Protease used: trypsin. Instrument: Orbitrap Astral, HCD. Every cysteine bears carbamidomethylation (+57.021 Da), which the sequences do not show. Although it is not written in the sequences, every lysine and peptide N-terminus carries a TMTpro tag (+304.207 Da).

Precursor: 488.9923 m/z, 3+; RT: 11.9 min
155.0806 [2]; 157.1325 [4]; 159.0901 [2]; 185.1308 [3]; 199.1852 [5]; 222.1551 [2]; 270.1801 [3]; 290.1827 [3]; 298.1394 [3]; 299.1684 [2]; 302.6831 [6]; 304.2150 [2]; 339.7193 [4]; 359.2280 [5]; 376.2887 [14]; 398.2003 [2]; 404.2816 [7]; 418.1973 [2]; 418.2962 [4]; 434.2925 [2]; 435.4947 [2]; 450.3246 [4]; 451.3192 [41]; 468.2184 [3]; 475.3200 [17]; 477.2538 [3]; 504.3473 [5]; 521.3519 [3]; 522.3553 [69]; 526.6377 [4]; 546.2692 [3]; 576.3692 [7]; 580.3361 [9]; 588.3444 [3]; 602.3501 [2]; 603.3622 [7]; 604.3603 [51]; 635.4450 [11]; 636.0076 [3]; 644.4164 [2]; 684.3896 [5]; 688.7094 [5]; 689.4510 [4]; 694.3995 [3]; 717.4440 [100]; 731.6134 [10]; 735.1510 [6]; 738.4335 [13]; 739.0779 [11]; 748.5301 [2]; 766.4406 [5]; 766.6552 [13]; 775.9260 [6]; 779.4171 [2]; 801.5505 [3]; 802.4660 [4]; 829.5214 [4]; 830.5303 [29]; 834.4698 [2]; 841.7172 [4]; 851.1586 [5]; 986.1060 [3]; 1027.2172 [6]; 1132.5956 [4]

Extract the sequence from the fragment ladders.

In neutral form, the 3+ precursor at m/z 488.9923 has a mass of 1463.955 Da.

y ladder, read from the C-terminal end, beginning with water plus a proton (19.018):
y1 451.3192: +432.3014 = K(+304.21)
y2 522.3553: +71.0361 = A
y3 635.4450: +113.0897 = L/I
y4 748.5301: +113.0851 = L/I
Gap from the last y ion to MH+: 716.43 = an unread stretch

b ladder, starting at 1.007 for a proton, read from the N-terminus:
b1 404.2816: +403.2743 = V with the terminal +304.21
b2 475.3200: +71.0384 = A
b3 604.3603: +129.0403 = E
b4 717.4440: +113.0837 = L/I
b5 830.5303: +113.0863 = L/I
From the end of the b ladder to the whole peptide (MH+, less water): 616.42 = an unread stretch

Calculated mass 1463.957 Da; matched peptide VAELLLAK. Note that the steps do not separate L from I.

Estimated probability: 0.99
Marked peaks: 717.4440 = b4 | 522.3553 = y2 | 604.3603 = b3 | 451.3192 = y1 | 830.5303 = b5 | 475.3200 = b2 | 376.2887 = a1 | 635.4450 = y3 | 576.3692 = a3 | 404.2816 = b1 | 504.3473 = y2-H2O | 689.4510 = a4 | 434.2925 = y1-NH3 | 748.5301 = y4